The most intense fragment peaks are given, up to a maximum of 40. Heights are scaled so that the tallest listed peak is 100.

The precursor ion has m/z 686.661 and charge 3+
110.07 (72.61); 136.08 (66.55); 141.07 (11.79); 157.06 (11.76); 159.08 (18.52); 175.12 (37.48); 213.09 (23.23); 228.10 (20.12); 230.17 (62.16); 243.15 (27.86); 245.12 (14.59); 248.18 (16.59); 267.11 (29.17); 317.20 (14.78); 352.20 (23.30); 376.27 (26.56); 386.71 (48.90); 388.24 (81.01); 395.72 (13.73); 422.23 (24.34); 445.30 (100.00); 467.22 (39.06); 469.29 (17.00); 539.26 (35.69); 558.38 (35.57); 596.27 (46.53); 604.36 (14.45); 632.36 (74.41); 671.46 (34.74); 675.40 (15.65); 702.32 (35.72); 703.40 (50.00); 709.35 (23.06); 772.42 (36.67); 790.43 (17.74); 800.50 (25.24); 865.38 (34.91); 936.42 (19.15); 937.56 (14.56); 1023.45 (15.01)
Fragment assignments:
- immonium Y, 136.08
- internal AS-H2O, 141.07
- internal AS, 159.08
- y1, 175.12
- intact tag, 230.17
- y2-NH3, 245.12
- b1, 317.20
- b2, 388.24
- y5, 539.26
- a4, 604.36
- b4, 632.36
- a5, 675.40
- y6, 702.32
- b5, 703.40
- b6-H2O, 772.42
- b6, 790.43
- y7, 865.38
- y8, 936.42
- y9, 1023.45
Assignment: (+229.16)-SAPFASASSSAYYGGYSR - very high, 99%
Mods: a TMT 6/10/11-plex tag on the N-terminus
Explained intensity: 49%
Bond coverage: 11 of 17
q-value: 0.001
Protein's organism: Mus musculus
Measured neutral mass: 2056.961 Da

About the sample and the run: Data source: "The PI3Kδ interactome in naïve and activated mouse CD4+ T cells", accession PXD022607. The specimen is from Mus musculus. Sample conditions: material: CD4+ T cell blasts; extract: streptavidin affinity purification; mixed: p110δ-AviTag vs control pull-down, unstimulated vs TCR-stimulated. Digestion: trypsin. Spectra from Q Exactive Plus, fragmentation method HCD.